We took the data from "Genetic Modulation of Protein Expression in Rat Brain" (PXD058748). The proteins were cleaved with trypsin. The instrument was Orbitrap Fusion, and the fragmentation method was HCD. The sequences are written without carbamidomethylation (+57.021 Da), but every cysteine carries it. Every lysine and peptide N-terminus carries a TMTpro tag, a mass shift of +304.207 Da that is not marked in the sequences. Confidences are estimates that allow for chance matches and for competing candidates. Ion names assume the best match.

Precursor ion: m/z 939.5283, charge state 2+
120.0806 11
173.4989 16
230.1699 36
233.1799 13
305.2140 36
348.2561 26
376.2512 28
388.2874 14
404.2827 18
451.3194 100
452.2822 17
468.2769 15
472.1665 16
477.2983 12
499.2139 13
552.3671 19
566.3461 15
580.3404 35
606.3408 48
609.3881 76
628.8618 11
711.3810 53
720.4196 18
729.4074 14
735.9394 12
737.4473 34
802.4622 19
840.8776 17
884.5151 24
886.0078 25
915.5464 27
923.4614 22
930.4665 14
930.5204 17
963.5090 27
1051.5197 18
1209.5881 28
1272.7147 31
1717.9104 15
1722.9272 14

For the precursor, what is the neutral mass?
Multiplying (m/z − 1.00728) by 2 gives a neutral mass of 1877.042 Da.

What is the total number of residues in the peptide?
11 amino acid residues.

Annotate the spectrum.
- y_1+, 451.32
- y_2+, 566.35
- y_3+, 729.41
- y_5+, 963.51
- y_8+, 1272.71
- b_1+, 376.25
- b_2+, 477.30
- b_3+, 606.34
- b_5+, 802.46
- b_6+, 915.55
- a_1+, 348.26
- prec-H2O++, 930.52
- F immonium, 120.08
- tag ion, 305.21

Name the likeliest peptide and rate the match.
ATEPVISFYDK (confidence 0.99)

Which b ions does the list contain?
b1, b2, b3, b5 and b6.

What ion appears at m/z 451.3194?
At m/z 451.3194: y_1+, corresponding to the last residue (K), charge 1+.

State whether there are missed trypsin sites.
The peptide contains none.